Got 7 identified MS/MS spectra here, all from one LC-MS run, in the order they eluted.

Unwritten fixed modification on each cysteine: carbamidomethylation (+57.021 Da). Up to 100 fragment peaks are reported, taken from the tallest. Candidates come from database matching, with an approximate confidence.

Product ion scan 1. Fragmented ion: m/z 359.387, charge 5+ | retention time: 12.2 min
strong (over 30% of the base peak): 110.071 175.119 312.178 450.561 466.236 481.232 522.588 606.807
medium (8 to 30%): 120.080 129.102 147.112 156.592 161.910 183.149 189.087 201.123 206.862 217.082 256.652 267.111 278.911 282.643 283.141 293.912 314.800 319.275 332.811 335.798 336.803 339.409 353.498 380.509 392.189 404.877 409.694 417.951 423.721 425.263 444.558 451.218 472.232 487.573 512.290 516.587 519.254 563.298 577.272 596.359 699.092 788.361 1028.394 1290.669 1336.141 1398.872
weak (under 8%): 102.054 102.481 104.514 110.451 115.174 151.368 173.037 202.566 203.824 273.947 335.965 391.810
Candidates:
1. KVSEHSGGRDLDSLHR [high]
Measured neutral mass: 1791.899 Da
Peak assignments: [(110.071, "H immonium"), (312.178, "y2"), (522.588, "y14+++"), (175.119, "y1"), (606.807, "y11++"), (450.561, "y12+++"), (156.592, "y2++"), (256.652, "y4++"), (563.298, "y10++"), (404.877, "y11+++"), (282.643, "b5-NH3++"), (425.263, "y3"), (512.290, "y4"), (102.054, "E immonium")]

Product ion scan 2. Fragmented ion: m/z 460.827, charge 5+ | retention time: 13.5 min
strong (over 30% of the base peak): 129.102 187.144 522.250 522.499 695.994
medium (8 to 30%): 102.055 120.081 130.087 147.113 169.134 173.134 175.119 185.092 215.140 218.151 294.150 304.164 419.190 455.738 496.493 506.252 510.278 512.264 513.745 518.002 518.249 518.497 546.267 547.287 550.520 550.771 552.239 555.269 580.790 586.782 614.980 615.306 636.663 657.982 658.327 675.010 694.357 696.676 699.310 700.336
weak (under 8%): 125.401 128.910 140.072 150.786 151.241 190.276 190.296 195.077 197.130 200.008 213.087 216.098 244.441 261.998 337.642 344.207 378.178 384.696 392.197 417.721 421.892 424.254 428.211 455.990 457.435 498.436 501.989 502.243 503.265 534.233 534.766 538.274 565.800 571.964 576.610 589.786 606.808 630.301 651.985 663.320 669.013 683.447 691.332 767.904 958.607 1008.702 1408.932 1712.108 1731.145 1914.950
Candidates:
1. TLNEEKRKEEESKFEEM(+15.99)K [fairly high]
Measured neutral mass: 2299.099 Da
Peak assignments: [(187.144, "a2"), (522.250, "y8++"), (695.994, "y16+++"), (129.102, "y1-H2O"), (657.982, "y15+++"), (120.081, "F immonium"), (102.055, "E immonium"), (552.239, "y4"), (614.980, "y14+++"), (215.140, "b2"), (294.150, "y2"), (699.310, "y5"), (147.113, "y1"), (130.087, "y1-NH3"), (534.233, "y4-H2O"), (571.964, "y13+++"), (197.130, "b2-H2O")]

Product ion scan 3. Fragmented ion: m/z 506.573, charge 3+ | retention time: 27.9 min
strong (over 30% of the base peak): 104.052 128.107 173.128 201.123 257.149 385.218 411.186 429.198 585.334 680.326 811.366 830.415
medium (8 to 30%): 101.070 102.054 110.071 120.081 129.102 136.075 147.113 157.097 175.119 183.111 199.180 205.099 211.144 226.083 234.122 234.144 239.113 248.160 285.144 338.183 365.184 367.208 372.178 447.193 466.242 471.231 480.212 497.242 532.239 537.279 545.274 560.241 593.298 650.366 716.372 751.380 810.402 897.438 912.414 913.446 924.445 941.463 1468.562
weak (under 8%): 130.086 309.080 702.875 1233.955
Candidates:
1. (+42.01)-LESGMQNMSIHTK [high]
Measured neutral mass: 1516.697 Da
Peak assignments: [(128.107, "a1"), (104.052, "M immonium"), (429.198, "b4"), (173.128, "int(SI-CO)"), (585.334, "y5"), (830.415, "y7"), (201.123, "int(SI)"), (385.218, "y3"), (257.149, "a2"), (411.186, "b4-H2O"), (129.102, "y1-H2O"), (716.372, "y6"), (147.113, "y1"), (285.144, "b2"), (101.070, "Q immonium"), (110.071, "H immonium"), (248.160, "y2"), (532.239, "a5"), (560.241, "b5"), (183.111, "int(SI-H2O)"), (372.178, "b3"), (239.113, "int(HT)"), (338.183, "int(SIH)"), (102.054, "E immonium"), (367.208, "y3-H2O"), (471.231, "y8-NH3++"), (130.086, "y1-NH3")]

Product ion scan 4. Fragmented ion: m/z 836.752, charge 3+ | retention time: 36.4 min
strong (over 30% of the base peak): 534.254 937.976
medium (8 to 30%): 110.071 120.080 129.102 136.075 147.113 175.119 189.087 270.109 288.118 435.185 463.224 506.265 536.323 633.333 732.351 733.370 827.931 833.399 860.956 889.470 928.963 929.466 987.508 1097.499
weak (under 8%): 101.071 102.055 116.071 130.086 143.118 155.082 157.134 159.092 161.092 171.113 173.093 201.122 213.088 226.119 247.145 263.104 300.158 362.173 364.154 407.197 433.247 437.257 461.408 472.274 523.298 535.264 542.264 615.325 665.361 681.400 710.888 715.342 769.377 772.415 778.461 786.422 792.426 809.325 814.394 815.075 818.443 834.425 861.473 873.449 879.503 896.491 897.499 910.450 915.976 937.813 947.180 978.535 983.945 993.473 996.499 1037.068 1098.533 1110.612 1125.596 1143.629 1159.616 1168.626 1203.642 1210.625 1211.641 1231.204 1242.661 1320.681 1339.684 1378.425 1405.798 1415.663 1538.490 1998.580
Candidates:
1. ATDFVVPGPGKVEITYTPSDGTQK via the M+1 peak [fairly high]
Measured neutral mass: 2507.234 Da (M+1 peak)
Peak assignments: [(937.976, "y18++"), (534.254, "b5"), (732.351, "y7"), (987.508, "y19++"), (435.185, "b4"), (833.399, "y8"), (129.102, "y1-H2O"), (929.466, "y18-NH3++"), (288.118, "b3"), (136.075, "Y immonium"), (147.113, "y1"), (120.080, "F immonium"), (928.963, "y18-H2O++"), (1097.499, "y10"), (270.109, "b3-H2O"), (633.333, "b6"), (433.247, "y4"), (173.093, "b2"), (362.173, "int(DFV)"), (130.086, "y1-NH3"), (101.071, "Q immonium"), (155.082, "b2-H2O"), (263.104, "int(DF)"), (1168.626, "b12"), (247.145, "int(FV)"), (769.377, "b8-H2O"), (102.055, "E immonium")]

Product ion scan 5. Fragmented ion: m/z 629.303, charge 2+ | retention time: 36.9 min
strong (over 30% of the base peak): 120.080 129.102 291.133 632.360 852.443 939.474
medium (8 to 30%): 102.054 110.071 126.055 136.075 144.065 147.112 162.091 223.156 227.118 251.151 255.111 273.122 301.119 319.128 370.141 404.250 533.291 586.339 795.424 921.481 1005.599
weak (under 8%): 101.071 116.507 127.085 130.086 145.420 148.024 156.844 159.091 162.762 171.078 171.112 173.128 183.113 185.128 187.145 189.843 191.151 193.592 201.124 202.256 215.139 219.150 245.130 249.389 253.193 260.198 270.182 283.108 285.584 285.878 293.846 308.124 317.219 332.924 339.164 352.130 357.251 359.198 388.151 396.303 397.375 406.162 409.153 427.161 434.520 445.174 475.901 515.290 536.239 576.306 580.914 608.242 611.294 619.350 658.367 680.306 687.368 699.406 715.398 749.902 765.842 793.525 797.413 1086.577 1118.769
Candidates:
1. (+42.01)-EFSGYVESGLK [high]
Measured neutral mass: 1256.591 Da
Peak assignments: [(939.474, "y9"), (291.133, "a2"), (852.443, "y8"), (120.080, "F immonium"), (129.102, "y1-H2O"), (632.360, "y6"), (136.075, "Y immonium"), (533.291, "y5"), (144.065, "a1"), (102.054, "E immonium"), (319.128, "b2"), (404.250, "y4"), (795.424, "y7"), (147.112, "y1"), (301.119, "b2-H2O"), (921.481, "y9-H2O"), (317.219, "y3"), (130.086, "y1-NH3"), (388.151, "b3-H2O"), (445.174, "b4-H2O"), (308.124, "int(SGY)"), (171.112, "int(GL)"), (260.198, "y2"), (406.162, "b3"), (515.290, "y5-H2O"), (608.242, "b5-H2O")]

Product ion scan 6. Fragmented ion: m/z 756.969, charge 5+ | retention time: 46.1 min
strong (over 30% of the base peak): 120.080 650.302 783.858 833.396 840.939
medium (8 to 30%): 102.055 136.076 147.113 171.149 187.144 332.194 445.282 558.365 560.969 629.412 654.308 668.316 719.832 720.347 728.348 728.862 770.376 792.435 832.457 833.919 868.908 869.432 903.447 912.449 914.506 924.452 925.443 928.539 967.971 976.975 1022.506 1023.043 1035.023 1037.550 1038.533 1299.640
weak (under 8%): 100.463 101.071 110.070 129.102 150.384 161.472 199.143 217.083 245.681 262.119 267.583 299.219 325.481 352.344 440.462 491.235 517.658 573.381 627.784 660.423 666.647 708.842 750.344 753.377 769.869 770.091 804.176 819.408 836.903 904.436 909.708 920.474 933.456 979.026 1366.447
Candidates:
1. FFSDKETFHDIAQVASEFPGAQHYVGGNAALIGQK via the M+1 peak [fairly high]
Measured neutral mass: 3779.809 Da (M+1 peak)
Peak assignments: [(840.939, "y17++"), (120.080, "F immonium"), (783.858, "b13++"), (833.396, "b14++"), (868.908, "b15++"), (719.832, "b12++"), (1022.506, "y20++"), (928.539, "y10"), (912.449, "b16++"), (560.969, "y17+++"), (102.055, "E immonium"), (136.076, "Y immonium"), (332.194, "y3"), (558.365, "y5"), (445.282, "y4"), (147.113, "y1"), (101.071, "Q immonium"), (491.235, "int(PGAQH)"), (627.784, "b10++"), (129.102, "y1-H2O"), (753.377, "precursor-NH3^5"), (110.070, "H immonium"), (217.083, "int(SE)")]

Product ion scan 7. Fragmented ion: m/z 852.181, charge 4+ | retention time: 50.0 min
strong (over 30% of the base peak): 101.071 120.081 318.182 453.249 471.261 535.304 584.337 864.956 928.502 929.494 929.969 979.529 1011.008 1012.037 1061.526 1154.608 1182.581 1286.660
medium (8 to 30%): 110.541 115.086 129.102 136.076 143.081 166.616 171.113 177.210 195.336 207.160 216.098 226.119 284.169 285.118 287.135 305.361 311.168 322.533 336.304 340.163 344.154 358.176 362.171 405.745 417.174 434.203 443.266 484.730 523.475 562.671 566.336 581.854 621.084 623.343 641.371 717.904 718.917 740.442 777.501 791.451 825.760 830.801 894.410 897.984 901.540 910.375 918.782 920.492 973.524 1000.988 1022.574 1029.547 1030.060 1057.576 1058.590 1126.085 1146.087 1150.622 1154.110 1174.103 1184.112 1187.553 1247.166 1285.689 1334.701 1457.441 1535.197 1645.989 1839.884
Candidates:
1. AAGGTLLGVSSQGGQTYEM(+15.99)FSWFLRPLPGPHK [high]
Measured neutral mass: 3404.695 Da
Peak assignments: [(929.494, "y15++"), (1061.526, "y17++"), (1011.008, "y16++"), (1182.581, "y20++"), (864.956, "y14++"), (584.337, "b7"), (453.249, "b6-H2O"), (471.261, "b6"), (101.071, "Q immonium"), (535.304, "y5"), (120.081, "F immonium"), (740.442, "b9"), (216.098, "int(GGT)"), (340.163, "b5-H2O"), (358.176, "b5"), (791.451, "y13++"), (136.076, "Y immonium"), (115.086, "a2"), (129.102, "y1-H2O"), (143.081, "b2"), (566.336, "b7-H2O"), (641.371, "b8"), (287.135, "int(GQT)"), (284.169, "y2"), (623.343, "b8-H2O"), (901.540, "y8"), (717.904, "y12++")]

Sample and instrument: This sample is of Homo sapiens origin. Digestion enzyme: trypsin. Frag. method: HCD.